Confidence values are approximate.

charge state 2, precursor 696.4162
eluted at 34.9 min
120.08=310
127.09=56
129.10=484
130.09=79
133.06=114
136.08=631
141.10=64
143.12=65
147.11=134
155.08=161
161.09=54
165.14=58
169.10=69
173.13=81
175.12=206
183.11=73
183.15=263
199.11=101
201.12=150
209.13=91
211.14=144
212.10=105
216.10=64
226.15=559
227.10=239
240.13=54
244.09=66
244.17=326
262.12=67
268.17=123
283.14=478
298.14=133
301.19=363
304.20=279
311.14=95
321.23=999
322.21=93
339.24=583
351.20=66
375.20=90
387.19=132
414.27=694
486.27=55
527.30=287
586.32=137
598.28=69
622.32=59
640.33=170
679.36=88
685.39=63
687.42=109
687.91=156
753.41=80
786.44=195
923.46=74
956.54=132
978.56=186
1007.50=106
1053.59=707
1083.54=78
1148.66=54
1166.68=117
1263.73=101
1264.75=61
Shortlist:
1. KPLPGITVGDIGPK 0.99
Mods: none | Molecular formula: C64H110N16O18 | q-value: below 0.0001 | Observed mass: 1390.818 Da | Residues whose order the peaks leave open: G5-I6, G9-D10
Annotated peaks: internal PG-28 = 127.09, y1-18 = 129.10, y1-17 = 130.09, y1 = 147.11, internal PG = 155.08, internal TV-28 = 173.13, internal TV-18 = 183.11, internal PL-28 = 183.15, internal TV = 201.12, b2-17 = 209.13, internal PL = 211.14, b2 = 226.15, y2 = 244.17, internal LPG = 268.17, y3 = 301.19, b3-18 = 321.23, b3-17 = 322.21, b3 = 339.24, y4 = 414.27, y11^2 = 527.30, y6 = 586.32, y7 = 685.39, y8 = 786.44, y10 = 956.54, b10 = 978.56, y11 = 1053.59, b12 = 1148.66, y12 = 1166.68, y13 = 1263.73

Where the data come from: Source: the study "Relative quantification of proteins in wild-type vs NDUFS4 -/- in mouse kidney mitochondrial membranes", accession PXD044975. Organism(s): Mus musculus. Kidney mitochondrial membranes (20 µg) digested with trypsin in 0.5% deoxycholate for 48 h; deoxycholate removed by ethyl acetate extraction; nano C18 reverse-phase LC, 84 min gradient; Q Exactive Plus, HCD top-10 DDA, label-free. Recorded for this sample: material: kidney mitochondrial membranes; genotype: wild type; health: healthy; time: age 4-5 weeks. Proteolysis: trypsin. Spectra were acquired by HCD fragmentation.